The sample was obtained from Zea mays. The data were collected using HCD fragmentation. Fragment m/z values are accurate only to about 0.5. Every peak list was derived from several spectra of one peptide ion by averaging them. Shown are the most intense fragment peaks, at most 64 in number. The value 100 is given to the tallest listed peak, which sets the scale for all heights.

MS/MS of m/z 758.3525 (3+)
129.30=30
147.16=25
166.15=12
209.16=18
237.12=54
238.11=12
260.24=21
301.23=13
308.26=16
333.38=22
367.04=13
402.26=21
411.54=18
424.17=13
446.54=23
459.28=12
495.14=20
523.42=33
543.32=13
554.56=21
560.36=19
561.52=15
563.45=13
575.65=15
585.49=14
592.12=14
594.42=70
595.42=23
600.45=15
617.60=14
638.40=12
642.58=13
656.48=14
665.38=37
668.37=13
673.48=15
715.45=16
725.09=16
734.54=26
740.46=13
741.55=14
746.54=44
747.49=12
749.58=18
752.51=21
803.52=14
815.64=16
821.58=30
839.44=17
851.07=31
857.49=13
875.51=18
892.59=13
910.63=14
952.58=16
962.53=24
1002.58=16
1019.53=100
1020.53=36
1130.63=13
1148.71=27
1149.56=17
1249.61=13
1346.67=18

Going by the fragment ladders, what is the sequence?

Precursor (3+) at m/z 758.3525: neutral mass 2272.036 Da.

y ladder as read from the C-terminus, with water plus a proton (19.018) as the base:
y1 147.16: +128.14 = K/Q
y2 260.24: +113.08 = L/I
y3 446.54: +186.30 = W
y4 560.36: +113.82 = N
y 746.54: +186.18 = maybe W, or A + D, or E + G, or S + V; order not shown
y 875.51: +128.97 = E
y 962.53: +87.02 = S
y 1019.53: +57.00 = G
y 1148.71: +129.18 = E
y 1249.61: +100.90 = T
MH+ minus the last y ion: 1023.43 = a gap, left open

b ions read from the N-terminal end; the starting point is a proton (1.007):
b2 237.12: +236.11 = maybe H + V; order not shown
b3 308.26: +71.14 = A
b 523.42: +215.16 = maybe K/Q + S, or N + T; order not shown
b 594.42: +71.00 = A
b 665.38: +70.96 = A
b 839.44: +174.06 = maybe A + C, or S + S; order not shown
b 910.63: +71.19 = A

Between the cleavages of b 910.63 and y 1249.61, by the precursor mass: 113.81 = N

What the steps support is [gap 236.11]A[gap 215.16]AA[gap 174.06]ANTEGSE[gap 186.18]NWL(K/Q); they leave the rest open. Each L may be isoleucine.

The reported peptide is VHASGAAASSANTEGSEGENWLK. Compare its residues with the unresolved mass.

236.11 = VH (calculated 236.127)
215.16 = SGA (calculated 215.091)
174.06 = SS (calculated 174.064)
186.18 = GE (calculated 186.064)
Total: 2272.036 Da calculated, 2272.036 Da from the precursor.

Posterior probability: 0.99
Peak assignments: y1 +K (147.16), y2 +L (260.24), y3 +W (446.54), y4 +N (560.36), y6 +GE (746.54), y7 +E (875.51), y8 +S (962.53), y9 +G (1019.53), y10 +E (1148.71), y11 +T (1249.61), b2 +VH (237.12), b3 +A (308.26), b6 +SGA (523.42), b7 +A (594.42), b8 +A (665.38), b8²⁺ (333.38), b10 +SS (839.44), b11 +A (910.63), b13²⁺ +NT (563.45), b15²⁺ +EG (656.48), y4-NH3 (543.32), y9-NH3 (1002.58), y10-H2O (1130.63), b13-H2O²⁺ (554.56), a2 (209.16), b19²⁺ or y7-H2O (857.49), b7 iso1 (595.42), y6 iso1 (747.49), y9 iso1 (1020.53), y10 iso1 (1149.56)